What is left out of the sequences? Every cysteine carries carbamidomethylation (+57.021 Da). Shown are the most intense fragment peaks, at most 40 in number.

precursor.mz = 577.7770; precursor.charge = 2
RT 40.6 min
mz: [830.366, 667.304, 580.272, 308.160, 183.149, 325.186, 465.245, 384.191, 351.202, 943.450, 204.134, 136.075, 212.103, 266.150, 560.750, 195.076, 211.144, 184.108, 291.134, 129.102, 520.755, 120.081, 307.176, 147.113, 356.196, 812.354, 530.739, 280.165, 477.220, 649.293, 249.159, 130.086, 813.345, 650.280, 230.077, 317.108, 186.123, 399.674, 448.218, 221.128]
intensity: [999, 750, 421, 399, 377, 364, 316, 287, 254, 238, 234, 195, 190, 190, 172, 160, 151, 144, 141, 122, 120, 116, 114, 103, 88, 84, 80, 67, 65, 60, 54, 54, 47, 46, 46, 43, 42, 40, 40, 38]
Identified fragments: 147.113 y1+ +K, 204.134 y2+ +G, 351.202 y3+ +F, 465.245 y4+ +N, 580.272 y5+ +N[Deamidated], 667.304 y6+ +S, 830.366 y7+ +Y, 943.450 y8+ +I, 520.755 y9++ +P, 212.103 b2+ +NP, 325.186 b3+ +I, 129.102 y1-H2O+, 130.086 y1-NH3+, 186.123 y2-H2O+, 448.218 y4-NH3+, 649.293 y6-H2O+, 650.280 y6-NH3+, 812.354 y7-H2O+, 813.345 y7-NH3+, 195.076 b2-NH3+, 307.176 b3-H2O+, 308.160 b3-NH3+, 184.108 a2+, 183.149 int PI-CO, 211.144 int PI, 230.077 int N[Deamidated]N, 317.108 int SN[Deamidated]N, 120.081 imm(F), 136.075 imm(Y)
Hits:
- NPIYSN[Deamidated]NFGK [high, 95%]
Mods: deamidation on N6
Calculated monoisotopic mass: 1153.5404 Da
Error: -0.8 ppm
Share of listed intensity explained: 84%
Backbone bonds with an ion: 9 of 9
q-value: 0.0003

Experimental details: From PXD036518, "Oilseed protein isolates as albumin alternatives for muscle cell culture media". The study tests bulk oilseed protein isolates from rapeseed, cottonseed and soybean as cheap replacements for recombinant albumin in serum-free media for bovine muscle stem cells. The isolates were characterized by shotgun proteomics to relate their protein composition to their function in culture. Recorded for this sample: organism: Glycine max; material: soybean protein isolate; extract: alkaline extraction, acid precipitation, soluble at pH 7.2, ultrafiltration 3 kDa. Proteins were subjected to digestion with trypsin. The peptide ions were fragmented by HCD; the mass spectrometer was Orbitrap Exploris 480.